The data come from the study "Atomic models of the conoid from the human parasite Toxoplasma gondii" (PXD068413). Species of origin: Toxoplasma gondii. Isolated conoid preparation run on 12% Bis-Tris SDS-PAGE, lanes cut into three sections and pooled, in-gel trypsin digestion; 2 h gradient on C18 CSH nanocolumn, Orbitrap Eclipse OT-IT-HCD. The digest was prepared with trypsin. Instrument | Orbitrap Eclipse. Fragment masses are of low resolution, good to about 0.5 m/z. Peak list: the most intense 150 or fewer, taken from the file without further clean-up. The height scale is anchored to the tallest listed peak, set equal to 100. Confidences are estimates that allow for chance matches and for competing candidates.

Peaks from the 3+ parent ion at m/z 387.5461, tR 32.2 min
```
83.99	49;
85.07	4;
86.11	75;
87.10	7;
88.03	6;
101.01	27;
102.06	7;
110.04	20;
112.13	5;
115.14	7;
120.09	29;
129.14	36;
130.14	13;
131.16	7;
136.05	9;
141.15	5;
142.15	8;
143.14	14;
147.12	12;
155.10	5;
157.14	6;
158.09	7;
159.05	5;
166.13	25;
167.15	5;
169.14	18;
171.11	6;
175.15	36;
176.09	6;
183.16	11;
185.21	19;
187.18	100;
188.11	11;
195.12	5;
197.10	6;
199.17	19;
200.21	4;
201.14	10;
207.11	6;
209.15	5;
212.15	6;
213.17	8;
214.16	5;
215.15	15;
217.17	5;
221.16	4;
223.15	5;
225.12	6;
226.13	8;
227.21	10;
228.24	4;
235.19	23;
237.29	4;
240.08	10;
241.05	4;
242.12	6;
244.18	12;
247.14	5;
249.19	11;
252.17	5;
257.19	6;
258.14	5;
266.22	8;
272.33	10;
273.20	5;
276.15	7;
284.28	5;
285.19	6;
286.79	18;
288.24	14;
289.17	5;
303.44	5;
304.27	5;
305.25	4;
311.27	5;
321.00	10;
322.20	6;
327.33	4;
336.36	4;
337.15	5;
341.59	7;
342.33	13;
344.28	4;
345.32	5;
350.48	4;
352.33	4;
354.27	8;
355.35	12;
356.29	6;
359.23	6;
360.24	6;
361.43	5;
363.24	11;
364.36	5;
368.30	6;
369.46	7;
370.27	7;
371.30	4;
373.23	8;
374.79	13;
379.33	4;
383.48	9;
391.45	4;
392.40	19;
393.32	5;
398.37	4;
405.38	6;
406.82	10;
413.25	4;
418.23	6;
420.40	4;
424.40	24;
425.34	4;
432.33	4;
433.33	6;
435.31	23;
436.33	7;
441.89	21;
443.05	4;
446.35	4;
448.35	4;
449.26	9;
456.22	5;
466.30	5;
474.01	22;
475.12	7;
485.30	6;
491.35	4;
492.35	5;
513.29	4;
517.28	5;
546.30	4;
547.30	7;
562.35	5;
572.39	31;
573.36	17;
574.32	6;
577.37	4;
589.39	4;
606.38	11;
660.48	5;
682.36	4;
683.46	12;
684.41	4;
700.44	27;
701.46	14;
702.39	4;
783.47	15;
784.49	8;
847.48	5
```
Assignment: TLVM[Oxidation]QHFLR
P(correct): 99%
Also possible: none in contention
Modifications: oxidation on M4
Precursor error: -0.6 ppm
Matched intensity: 31%
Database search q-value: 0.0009
Protein match: Rhoptry neck protein RON3 (RON3, S8EX30)
Residues: 1004-1012
Protein's organism: Toxoplasma gondii
Identified fragments: y_1 = 175.15; y_2 = 288.24; y_3 = 435.31; y_4 = 572.39; y_4++ = 286.79; y_5 = 700.44; y_6 = 847.48; y_6++ = 424.40; y_7++ = 474.01; b_2 = 215.15; b_5 = 589.39; a_2 = 187.18; L/I immonium = 86.11; H immonium = 110.04; F immonium = 120.09; y_3 M+1 = 436.33; y_5 M+1 = 701.46